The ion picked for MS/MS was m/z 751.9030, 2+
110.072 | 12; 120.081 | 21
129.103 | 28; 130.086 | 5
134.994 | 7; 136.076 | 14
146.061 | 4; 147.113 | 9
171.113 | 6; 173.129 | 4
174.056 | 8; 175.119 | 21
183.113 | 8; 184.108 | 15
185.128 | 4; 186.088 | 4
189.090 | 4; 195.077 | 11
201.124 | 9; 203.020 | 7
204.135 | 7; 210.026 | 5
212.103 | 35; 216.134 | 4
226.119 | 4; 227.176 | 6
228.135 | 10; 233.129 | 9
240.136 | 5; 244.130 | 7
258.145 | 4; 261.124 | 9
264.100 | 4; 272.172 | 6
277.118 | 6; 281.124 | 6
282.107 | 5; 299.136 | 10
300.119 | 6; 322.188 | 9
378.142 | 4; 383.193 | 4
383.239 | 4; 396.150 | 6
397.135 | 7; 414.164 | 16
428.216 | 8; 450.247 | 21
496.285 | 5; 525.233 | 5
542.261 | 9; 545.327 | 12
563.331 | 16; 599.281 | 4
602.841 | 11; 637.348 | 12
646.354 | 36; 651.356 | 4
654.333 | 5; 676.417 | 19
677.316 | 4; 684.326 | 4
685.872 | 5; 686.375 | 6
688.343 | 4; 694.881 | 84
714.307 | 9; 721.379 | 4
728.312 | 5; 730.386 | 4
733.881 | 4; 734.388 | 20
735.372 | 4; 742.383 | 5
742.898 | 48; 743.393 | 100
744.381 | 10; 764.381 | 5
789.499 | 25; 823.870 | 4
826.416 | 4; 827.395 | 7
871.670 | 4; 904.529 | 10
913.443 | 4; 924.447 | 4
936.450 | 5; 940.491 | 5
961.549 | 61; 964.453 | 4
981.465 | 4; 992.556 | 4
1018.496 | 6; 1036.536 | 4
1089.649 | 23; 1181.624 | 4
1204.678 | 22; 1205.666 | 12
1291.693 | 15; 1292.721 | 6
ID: NPSDKGDILIQFR
Match confidence: 0.99
Runners-up: none found
PTMs: none; Theoretical neutral mass: 1501.7889 Da; Precursor mass error: +1.7 ppm; Share of listed intensity explained: 68%; Bond coverage: 12 of 12; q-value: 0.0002; Protein match: Serine/threonine-protein phosphatase (WBGene00112650, A0A2A6BKD4); Residues: 1494-1506; Residues whose order the peaks leave open: none
Labelled peaks: 120.08 [imm. F]; 175.12 [y(1)]; 184.11 [a(2)]; 195.08 [b(2)-NH3]; 212.10 [b(2)]; 216.13 [internal DK-CO]; 227.18 [internal IL]; 244.13 [internal DK]; 281.12 [b(3)-H2O]; 282.11 [b(3)-NH3]; 299.14 [b(3)]; 300.12 [internal PSD]; 322.19 [y(2)]; 396.15 [b(4)-H2O]; 397.14 [b(4)-NH3]; 414.16 [b(4)]; 428.22 [internal PSDK]; 450.25 [y(3)]; 525.23 [b(5)-NH3]; 542.26 [b(5)]; 545.33 [y(9)^2]; 563.33 [y(4)]; 599.28 [b(6)]; 602.84 [y(10)^2]; 637.35 [y(11)-H2O^2]; 646.35 [y(11)^2]; 676.42 [y(5)]; 685.87 [y(12)-H2O^2]; 686.38 [y(12)-NH3^2]; 694.88 [y(12)^2]; 714.31 [b(7)]; 742.90 [prec-H2O^2]; 743.39 [prec-NH3^2]; 789.50 [y(6)]; 827.40 [b(8)]; 904.53 [y(7)]; 961.55 [y(8)]; 1036.54 [b(10)-NH3]; 1089.65 [y(9)]; 1181.62 [b(11)]; 1204.68 [y(10)]; 1291.69 [y(11)]

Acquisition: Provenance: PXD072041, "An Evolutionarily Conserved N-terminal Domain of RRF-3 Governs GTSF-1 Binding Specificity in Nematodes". Species in the dataset: Caenorhabditis briggsae and Pristionchus pacificus. The sample: material: whole animals (gravid adults); genotype: wild type; treatment: IgG control (rabbit IgG); time: adult; extract: immunoprecipitation. Proteins were proteolysed with trypsin. Recorded with HCD fragmentation (instrument: Q Exactive Plus).